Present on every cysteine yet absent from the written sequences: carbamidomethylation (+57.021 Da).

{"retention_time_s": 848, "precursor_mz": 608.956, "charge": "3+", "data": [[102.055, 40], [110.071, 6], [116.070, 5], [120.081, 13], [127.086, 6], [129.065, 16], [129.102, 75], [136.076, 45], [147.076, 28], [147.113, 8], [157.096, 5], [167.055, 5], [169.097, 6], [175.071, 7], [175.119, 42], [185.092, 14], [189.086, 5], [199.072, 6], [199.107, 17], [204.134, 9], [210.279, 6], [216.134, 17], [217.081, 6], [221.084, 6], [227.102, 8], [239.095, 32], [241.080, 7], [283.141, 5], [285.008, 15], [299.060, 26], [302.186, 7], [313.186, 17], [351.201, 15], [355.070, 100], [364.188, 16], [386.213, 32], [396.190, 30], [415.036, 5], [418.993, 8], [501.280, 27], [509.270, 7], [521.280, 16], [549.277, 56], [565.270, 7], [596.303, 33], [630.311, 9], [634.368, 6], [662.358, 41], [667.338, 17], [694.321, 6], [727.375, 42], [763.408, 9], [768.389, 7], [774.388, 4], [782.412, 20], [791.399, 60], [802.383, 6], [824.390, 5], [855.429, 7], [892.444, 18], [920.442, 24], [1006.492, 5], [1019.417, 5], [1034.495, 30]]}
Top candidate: RTQYLEENPEM[Oxidation]KDR, probability 99%
PTMs: oxidation on M11 | Chemical formula: C75H121N23O28S | Share of listed intensity explained: 47% | Source protein: LL-diaminopimelate aminotransferase (PTTT1_LOCUS19974, A0A8J9T4L1) | Protein positions: 59-72 | Taxon: Phaeodactylum tricornutum | Precursor neutral mass: 1823.846 Da
Fragment assignments: 102.055 Imm-E, 136.076 Imm-Y, 175.119 y1, 283.141 y4^2+, 364.188 y6-64^2+, 386.213 b3, 396.190 y6^2+, 501.280 y4-64, 521.280 a4, 549.277 b4, 565.270 y4, 634.368 a5, 662.358 b5, 694.321 y5, 727.375 y6-64, 763.408 a6, 774.388 b6-17, 791.399 b6, 892.444 a7, 920.442 b7, 1006.492 a8, 1034.495 b8

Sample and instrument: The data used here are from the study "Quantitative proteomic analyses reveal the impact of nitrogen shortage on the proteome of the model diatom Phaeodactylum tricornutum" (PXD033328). Derived from Phaeodactylum tricornutum. Sample conditions: strain: Pt1 CCMP2561; material: cells; time: 7 days. Cleavage enzyme: trypsin. MS2 spectra: HCD, acquired on Q Exactive HF.